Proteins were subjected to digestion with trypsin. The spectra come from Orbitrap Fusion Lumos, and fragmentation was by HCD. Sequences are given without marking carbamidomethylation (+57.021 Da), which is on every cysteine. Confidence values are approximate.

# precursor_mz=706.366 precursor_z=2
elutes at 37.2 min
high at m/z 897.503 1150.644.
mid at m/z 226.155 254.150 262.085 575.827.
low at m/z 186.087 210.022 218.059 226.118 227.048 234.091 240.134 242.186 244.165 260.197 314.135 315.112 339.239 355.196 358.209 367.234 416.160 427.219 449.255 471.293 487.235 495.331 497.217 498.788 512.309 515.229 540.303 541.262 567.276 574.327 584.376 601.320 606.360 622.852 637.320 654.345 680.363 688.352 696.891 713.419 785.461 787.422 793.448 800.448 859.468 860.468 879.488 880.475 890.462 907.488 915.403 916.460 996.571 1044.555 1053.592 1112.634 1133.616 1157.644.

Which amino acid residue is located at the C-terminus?
Lysine, symbol K.

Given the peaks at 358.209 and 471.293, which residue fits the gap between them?
The spacing comes out at 113.084. That corresponds to leucine or isoleucine (L/I), residue mass 113.084.

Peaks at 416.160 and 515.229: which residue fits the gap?
gap=99.069; residue=valine (V); residue mass=99.068

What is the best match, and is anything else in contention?
TCPGVPSELLNPK 0.99

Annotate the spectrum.
y(2)-18 (226.16), a(2) (234.09), y(2) (244.17), int(PGV) (254.15), b(2) (262.09), int(PSE) (314.14), int(CPG) (315.11), y(3) (358.21), b(4) (416.16), int(PSEL) (427.22), y(8)^2 (449.26), y(4) (471.29), a(5) (487.24), b(5)-18 (497.22), y(9)^2 (498.79), b(5) (515.23), int(PSELL) (540.30), int(PGVPSE) (567.28), y(11)^2 (575.83), y(5) (584.38), int(PSELLN) (654.35), y(6) (713.42), y(7) (800.45), y(8)-18 (879.49), y(8)-17 (880.48), y(8) (897.50), y(9) (996.57), y(10) (1053.59), y(11)-17 (1133.62), y(11) (1150.64)

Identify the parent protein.
Phosphoenolpyruvate carboxykinase (ATP) (CTHT_0044390, G0S935, Chaetomium thermophilum), residues 539 to 551.